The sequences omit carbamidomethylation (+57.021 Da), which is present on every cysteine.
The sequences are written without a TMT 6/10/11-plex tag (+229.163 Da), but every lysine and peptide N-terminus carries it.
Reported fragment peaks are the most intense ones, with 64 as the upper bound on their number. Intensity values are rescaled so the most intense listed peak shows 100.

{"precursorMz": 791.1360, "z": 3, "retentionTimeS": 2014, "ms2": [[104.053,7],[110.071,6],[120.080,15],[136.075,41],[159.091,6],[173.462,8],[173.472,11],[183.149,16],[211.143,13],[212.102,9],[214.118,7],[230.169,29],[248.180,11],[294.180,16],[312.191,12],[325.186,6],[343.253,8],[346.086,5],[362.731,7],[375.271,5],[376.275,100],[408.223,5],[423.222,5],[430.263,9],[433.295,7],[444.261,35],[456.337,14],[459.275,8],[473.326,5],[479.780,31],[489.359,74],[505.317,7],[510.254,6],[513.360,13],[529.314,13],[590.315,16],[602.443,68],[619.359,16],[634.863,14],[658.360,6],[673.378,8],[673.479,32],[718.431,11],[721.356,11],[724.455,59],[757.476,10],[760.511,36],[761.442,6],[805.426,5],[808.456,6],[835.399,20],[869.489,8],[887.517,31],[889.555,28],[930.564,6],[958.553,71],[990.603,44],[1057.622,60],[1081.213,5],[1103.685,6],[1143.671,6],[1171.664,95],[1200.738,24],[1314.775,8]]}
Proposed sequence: LLGPNYAVNPLTESALLK
Probability correct: 99%
Monoisotopic mass: 2370.3928 Da
Precursor error: -2.8 ppm
Matched intensity: 73%
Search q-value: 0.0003
Protein: BPL/LPL catalytic domain-containing protein (CTHT_0044660, G0S959)
Protein positions: 31-48
Species: Chaetomium thermophilum
Peaks accounted for:
- 376.28: y1+
- 1171.66: b9+
- 489.36: y2+
- 958.55: b7+
- 602.44: y3+
- 1057.62: b8+
- 724.46: b5+
- 990.60: y7+
- 136.08: imm(Y)
- 760.51: y5+
- 673.48: y4+
- 887.52: b6+
- 230.17: cleaved tag
- 889.56: y6+
- 1200.74: y9+
- 183.15: internal PL-CO
- 294.18: internal PLT-H2O
- 456.34: b2+
- 211.14: internal PL
- 513.36: b3+
- 312.19: internal PLT
- 212.10: internal PN
- 1314.78: y10+
- 343.25: b1+
- 214.12: internal VN
- 1103.69: y8+
- 930.56: a7+
- 1143.67: a9+
- 325.19: internal NPL

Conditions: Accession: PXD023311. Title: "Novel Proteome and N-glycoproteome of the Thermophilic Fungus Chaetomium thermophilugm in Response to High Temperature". The sample material stems from Thermochaetoides thermophila. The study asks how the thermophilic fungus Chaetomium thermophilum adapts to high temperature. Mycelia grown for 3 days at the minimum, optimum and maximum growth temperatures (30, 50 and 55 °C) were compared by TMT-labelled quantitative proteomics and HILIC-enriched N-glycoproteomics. Recorded for this sample: strain: CGMCC 3.17990; material: mycelium; medium: CCM medium; time: 3 days growth; temperature: 30, 50 and 55 °C mixed in one TMT set; fraction: 4. The digest was prepared with trypsin. Instrument and fragmentation method: Q Exactive Plus, HCD.